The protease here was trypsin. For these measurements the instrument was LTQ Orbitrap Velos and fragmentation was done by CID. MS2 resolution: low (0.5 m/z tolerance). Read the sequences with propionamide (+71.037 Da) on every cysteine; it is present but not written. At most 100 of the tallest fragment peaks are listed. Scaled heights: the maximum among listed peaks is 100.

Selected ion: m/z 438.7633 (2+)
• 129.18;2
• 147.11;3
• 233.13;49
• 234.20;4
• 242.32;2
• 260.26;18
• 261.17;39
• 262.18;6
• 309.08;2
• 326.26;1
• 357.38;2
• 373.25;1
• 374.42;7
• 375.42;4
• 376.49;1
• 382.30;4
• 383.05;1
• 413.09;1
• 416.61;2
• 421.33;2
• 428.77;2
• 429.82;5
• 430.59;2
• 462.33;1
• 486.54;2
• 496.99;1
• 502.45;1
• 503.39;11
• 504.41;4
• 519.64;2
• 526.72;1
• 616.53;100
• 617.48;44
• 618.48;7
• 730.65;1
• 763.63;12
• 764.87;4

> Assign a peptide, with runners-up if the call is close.
IFLQDIK [90%]

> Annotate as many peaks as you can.
y1 at 147.11 | a2 at 233.13 | y2 at 260.26 | b2 at 261.17 | b3 at 374.42 | y6^2 at 382.30 | parent-18^2 at 429.82 | y4 at 503.39 | y4 M+1 at 504.41 | y5 at 616.53 | y6 at 763.63